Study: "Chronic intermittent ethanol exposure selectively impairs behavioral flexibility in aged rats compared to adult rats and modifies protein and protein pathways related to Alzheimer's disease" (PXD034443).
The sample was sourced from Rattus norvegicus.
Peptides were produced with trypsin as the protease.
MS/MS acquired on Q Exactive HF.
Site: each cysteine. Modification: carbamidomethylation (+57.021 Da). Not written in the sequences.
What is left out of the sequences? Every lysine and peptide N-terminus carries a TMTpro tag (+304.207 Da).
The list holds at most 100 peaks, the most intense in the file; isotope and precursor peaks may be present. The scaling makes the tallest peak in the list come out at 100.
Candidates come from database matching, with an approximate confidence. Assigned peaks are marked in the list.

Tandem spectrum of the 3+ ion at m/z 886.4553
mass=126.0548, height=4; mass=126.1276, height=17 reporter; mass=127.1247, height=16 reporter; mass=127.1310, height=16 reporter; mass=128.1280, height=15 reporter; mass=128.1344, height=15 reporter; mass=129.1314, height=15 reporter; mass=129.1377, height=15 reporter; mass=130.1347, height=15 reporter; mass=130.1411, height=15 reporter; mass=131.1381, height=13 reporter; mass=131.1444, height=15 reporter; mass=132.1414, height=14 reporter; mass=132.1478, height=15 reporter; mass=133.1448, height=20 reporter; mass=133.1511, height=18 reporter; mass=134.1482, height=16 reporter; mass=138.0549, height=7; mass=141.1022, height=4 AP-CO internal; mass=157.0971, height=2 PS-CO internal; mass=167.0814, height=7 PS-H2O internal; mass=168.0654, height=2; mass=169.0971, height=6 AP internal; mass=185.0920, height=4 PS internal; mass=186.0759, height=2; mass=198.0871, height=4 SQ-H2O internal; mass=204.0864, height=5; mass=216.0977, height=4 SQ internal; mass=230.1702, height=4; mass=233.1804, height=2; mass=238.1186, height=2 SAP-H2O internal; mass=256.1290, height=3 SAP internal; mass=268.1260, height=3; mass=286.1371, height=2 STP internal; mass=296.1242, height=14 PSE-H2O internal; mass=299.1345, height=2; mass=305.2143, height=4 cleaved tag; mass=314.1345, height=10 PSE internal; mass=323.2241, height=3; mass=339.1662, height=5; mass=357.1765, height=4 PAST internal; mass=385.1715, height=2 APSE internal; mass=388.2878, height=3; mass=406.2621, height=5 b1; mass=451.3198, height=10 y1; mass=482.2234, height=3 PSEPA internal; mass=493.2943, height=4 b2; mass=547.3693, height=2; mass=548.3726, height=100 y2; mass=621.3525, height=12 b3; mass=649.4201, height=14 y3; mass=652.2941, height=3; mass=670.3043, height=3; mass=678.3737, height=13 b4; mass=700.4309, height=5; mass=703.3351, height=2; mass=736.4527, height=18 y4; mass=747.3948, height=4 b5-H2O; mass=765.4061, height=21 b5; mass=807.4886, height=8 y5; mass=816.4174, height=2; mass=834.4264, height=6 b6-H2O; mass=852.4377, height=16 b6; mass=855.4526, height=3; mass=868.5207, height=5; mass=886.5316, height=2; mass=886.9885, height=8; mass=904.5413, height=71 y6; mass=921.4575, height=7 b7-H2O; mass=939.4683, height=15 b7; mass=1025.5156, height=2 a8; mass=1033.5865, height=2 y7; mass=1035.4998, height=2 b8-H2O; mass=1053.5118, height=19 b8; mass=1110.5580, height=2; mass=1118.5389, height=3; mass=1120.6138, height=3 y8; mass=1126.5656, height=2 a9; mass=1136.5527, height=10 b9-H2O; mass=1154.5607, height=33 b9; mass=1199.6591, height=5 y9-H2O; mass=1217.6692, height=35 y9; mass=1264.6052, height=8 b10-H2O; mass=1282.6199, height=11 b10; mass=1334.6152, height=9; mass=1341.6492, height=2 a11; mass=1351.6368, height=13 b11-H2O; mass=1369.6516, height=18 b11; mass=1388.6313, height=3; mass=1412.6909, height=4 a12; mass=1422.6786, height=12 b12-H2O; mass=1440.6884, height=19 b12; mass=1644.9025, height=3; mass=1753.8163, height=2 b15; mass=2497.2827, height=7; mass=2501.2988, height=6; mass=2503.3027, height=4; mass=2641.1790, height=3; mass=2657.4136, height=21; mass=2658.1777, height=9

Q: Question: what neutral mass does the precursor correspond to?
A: Take the m/z, subtract 1.00728, multiply what remains by 3, and you get 2656.344 Da.

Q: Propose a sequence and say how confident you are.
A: {"TSQGSSSNTQSAPSEPASTPK": "99%"}

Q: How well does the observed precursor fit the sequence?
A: Theoretical m/z 886.4552; mass error +0.1 ppm.